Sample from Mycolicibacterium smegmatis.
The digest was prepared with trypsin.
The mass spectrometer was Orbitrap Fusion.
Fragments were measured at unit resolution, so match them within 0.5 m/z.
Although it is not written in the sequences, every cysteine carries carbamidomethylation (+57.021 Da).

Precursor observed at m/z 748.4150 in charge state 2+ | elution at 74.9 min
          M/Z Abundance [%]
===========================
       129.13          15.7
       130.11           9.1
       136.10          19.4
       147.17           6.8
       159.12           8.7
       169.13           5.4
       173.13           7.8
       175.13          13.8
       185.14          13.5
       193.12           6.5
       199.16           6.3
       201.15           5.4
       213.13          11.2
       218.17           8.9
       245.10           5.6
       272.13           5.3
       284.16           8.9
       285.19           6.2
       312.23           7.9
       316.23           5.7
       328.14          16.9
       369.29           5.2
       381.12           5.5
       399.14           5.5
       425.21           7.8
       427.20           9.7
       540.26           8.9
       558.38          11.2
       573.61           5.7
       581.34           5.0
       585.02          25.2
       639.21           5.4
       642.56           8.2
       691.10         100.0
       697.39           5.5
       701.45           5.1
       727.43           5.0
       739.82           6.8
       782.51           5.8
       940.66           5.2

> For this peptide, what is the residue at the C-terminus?
Arginine, symbol R.

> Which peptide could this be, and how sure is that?
DPDVLVLADLNRR
Conf.: 99%

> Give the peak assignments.
  175.13 y1
  185.14 a2
  213.13 b2
  328.14 b3
  399.14 a4
  427.20 b4
  540.26 b5
  558.38 y4
  585.02 y10^2
  639.21 b6
  642.56 y11^2
  691.10 y12^2
  727.43 y6-NH3

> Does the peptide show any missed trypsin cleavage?
The missed-cleavage count is 1, with no cut after R12.

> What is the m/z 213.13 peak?
m/z 213.13 is labelled b2, which refers to the first 2 residues (DP), charge 1+.

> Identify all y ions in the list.
y1, y4, y10, y11 and y12.